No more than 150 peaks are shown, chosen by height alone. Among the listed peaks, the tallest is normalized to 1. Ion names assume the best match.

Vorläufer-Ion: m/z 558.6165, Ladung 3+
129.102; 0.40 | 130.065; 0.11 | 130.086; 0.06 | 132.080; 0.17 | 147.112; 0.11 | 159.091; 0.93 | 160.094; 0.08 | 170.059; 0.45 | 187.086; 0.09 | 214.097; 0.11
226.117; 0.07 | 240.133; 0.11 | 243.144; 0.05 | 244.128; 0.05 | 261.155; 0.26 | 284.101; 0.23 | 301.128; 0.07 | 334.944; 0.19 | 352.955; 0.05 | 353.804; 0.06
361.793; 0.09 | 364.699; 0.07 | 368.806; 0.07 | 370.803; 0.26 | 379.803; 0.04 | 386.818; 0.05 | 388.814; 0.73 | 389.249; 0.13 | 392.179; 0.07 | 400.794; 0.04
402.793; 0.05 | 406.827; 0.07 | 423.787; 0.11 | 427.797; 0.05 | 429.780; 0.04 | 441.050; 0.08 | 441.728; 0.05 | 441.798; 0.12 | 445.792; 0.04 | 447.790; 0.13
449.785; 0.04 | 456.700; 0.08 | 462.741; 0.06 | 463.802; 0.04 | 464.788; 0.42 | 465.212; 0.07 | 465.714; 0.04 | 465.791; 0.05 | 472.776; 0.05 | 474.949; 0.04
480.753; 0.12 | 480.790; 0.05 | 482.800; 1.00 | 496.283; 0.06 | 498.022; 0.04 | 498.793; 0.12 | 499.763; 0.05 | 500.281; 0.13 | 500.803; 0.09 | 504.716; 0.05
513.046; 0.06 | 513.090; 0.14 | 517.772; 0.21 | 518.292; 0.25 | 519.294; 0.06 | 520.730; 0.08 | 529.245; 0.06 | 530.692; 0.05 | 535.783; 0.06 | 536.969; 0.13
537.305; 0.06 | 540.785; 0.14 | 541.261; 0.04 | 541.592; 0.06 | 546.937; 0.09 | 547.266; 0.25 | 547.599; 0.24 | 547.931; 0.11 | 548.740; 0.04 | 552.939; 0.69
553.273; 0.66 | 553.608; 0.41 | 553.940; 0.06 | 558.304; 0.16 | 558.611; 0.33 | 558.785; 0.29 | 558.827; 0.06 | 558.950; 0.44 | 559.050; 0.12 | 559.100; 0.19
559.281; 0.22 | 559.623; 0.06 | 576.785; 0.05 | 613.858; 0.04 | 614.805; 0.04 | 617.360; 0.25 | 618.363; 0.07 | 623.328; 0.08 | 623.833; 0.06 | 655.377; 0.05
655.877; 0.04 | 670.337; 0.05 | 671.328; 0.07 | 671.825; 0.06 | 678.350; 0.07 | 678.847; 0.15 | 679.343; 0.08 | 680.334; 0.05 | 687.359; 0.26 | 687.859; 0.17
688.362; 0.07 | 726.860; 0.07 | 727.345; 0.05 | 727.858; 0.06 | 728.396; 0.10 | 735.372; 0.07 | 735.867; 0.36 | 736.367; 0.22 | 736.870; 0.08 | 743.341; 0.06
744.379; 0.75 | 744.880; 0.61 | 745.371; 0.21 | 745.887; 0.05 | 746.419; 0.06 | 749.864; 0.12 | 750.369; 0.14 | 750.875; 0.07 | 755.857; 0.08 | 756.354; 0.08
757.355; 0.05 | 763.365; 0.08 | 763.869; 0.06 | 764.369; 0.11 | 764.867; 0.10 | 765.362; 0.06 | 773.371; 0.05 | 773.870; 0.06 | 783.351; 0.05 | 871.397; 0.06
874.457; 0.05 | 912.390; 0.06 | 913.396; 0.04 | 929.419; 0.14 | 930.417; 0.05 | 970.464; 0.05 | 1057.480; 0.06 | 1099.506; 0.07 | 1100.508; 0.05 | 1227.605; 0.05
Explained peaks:
y(1) +K 147.112
y(2) +N 261.155
y(3) +K 389.249
y(4) +E 518.292
y(5) +V 617.360
y(7) +EQ 874.457
y(10)(2+) +RQS 623.328
y(11)(2+) +Q 687.359
y(12)(2+) +N 744.379
b(2) +WN 301.128
b(7) 929.419
b(7)(2+) 465.212
b(8) +Q 1057.480
b(8)(2+) 529.245
b(12)(2+) 764.369
y(1)-18 129.102
y(1)-17 130.086
y(2)-18 243.144
y(2)-17 244.128
y(4)-18 500.281
y(6)-17 728.396
y(6)-17(2+) 364.699
y(11)-18(2+) 678.350
y(11)-17(2+) 678.847
y(12)-18(2+) 735.372
y(12)-17(2+) 735.867
b(2)-17 284.101
b(6)-17 783.351
b(6)-17(2+) 392.179
b(7)-17 912.390
b(7)-17(2+) 456.700
b(8)-17(2+) 520.730
b(12)-17(2+) 755.857
prec-17(3+) 552.939
prec(3+) 558.611
Imm-W 159.091
Imm-W+i 160.094
b(7)(2+)+i 465.714
y(4)+i 519.294
prec-17(3+)+i 553.273
prec-17(3+)+2i 553.608
prec-17(3+)+3i 553.940
prec(3+)+i 558.950
prec(3+)+2i 559.281
y(5)+i 618.363
y(10)(2+)+i 623.833
y(11)-17(2+)+i 679.343
y(11)(2+)+i 687.859
y(11)(2+)+2i 688.362
y(12)-17(2+)+i 736.367
y(12)-17(2+)+2i 736.870
y(12)(2+)+i 744.880
b(12)-17(2+)+i 756.354
b(12)(2+)+i 764.867
b(12)(2+)+2i 765.362
b(7)-17+i 913.396
b(7)+i 930.417
Ranking:
  WNQRQSEQVEKNK - secure, 99%
Chemical formula: C70H112N24O24 | Monoisotopic mass: 1672.8281 Da | Explained intensity: 50% | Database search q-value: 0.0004 | Species: Homo sapiens

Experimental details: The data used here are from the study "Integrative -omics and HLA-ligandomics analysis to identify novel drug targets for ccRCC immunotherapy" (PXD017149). Sample organism: Homo sapiens. HLA ligandomics of clear cell renal cell carcinoma tumors, paired non-tumor kidney tissue and benign tissues was used to find tumor-exclusive HLA-presented peptides. These were intersected with ccRCC-enriched pathway genes from transcriptomics to propose immunotherapy targets. Conditions of this sample: material: tumor tissue; clinical group: clear cell renal cell carcinoma; extract: HLA class II peptides (Tü39 and L243 immunoprecipitation). Undigested sample; no protease applied. Peptides were fragmented with HCD and the spectra were recorded on LTQ Orbitrap.